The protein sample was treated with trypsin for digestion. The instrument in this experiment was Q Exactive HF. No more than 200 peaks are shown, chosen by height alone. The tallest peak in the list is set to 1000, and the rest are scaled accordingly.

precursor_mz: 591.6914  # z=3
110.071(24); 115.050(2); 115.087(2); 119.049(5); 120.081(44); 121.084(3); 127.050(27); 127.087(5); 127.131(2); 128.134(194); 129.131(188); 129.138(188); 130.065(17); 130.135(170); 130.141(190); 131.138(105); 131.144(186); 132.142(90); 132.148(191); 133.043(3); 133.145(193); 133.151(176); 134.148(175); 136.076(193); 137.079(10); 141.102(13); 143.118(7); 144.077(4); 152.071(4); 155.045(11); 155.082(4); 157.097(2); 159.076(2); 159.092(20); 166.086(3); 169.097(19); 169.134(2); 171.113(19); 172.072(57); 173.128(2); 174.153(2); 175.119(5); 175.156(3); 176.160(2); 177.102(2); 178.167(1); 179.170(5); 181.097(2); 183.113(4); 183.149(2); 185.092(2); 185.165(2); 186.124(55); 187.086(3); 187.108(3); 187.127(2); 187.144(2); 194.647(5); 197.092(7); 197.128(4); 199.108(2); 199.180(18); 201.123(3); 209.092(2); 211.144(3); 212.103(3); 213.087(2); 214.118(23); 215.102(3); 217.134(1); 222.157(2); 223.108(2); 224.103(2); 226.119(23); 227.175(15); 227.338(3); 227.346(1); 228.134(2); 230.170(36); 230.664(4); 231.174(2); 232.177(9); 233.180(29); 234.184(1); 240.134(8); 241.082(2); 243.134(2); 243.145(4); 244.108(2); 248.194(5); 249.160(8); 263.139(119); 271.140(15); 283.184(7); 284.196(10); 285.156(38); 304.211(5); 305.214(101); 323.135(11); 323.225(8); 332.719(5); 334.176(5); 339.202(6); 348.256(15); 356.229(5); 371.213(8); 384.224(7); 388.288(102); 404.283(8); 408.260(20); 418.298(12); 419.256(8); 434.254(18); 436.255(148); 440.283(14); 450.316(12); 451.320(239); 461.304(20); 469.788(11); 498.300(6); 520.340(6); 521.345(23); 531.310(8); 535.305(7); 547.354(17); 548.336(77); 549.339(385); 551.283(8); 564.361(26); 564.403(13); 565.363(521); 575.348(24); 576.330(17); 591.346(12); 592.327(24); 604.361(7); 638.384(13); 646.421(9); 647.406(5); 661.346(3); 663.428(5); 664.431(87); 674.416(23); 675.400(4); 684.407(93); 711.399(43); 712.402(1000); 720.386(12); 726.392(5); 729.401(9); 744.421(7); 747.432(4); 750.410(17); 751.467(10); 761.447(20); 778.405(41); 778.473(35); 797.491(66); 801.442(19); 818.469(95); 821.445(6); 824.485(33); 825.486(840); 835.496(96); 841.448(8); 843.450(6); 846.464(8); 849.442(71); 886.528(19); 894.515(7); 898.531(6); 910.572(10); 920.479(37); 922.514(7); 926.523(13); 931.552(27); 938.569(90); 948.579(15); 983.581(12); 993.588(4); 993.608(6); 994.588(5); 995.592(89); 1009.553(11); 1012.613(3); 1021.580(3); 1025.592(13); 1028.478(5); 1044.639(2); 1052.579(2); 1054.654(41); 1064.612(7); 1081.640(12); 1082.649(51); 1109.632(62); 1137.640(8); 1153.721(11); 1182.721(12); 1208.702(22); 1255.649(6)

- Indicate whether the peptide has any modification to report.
  Yes, the peptide bears a TMTpro tag on the N-terminus and a TMTpro tag on K10.

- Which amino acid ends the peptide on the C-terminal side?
  That is lysine (K).

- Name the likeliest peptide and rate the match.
  (tmtpro)-MLYLLGNVNK(tmtpro) [confident, 99%]

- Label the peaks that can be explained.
  451.32 [y1+] | 565.36 [y2+] | 283.18 [y2++] | 664.43 [y3+] | 332.72 [y3++] | 778.47 [y4+] | 835.50 [y5+] | 948.58 [y6+] | 436.26 [b1+] | 549.34 [b2+] | 712.40 [b3+] | 825.49 [b4+] | 938.57 [b5+] | 995.59 [b6+] | 1109.63 [b7+] | 1208.70 [b8+] | 547.35 [y2-H2O+] | 548.34 [y2-NH3+] | 646.42 [y3-H2O+] | 647.41 [y3-NH3+] | 761.45 [y4-NH3+] | 818.47 [y5-NH3+] | 931.55 [y6-NH3+] | 1044.64 [y7-NH3+] | 408.26 [a1+] | 521.35 [a2+] | 684.41 [a3+] | 797.49 [a4+] | 910.57 [a5+] | 1081.64 [a7+] | 143.12 [int. LG-CO] | 144.08 [int. GN-CO] | 171.11 [int. LG] | 172.07 [int. GN] | 186.12 [int. NV-CO] | 199.18 [int. LL-CO] | 214.12 [int. NV] | 227.18 [int. LL] | 271.14 [int. GNV] | 284.20 [int. LLG] | 285.16 [int. LGN] | 384.22 [int. LGNV] | 136.08 [Y immonium] | 305.21 [cleaved tag] | 127.13 [tag reporter] | 128.13 [tag reporter] | 129.13 [tag reporter] | 129.14 [tag reporter] | 130.14 [tag reporter] | 130.14 [tag reporter] | 131.14 [tag reporter] | 131.14 [tag reporter] | 132.14 [tag reporter] | 132.15 [tag reporter] | 133.15 [tag reporter] | 133.15 [tag reporter] | 134.15 [tag reporter] | 137.08 [Y immonium iso1] | 187.13 [int. NV-CO iso1]

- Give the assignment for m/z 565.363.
  m/z 565.363 is identified as y2+, representing the last 2 residues (NK), charge 1+.

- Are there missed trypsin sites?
  None.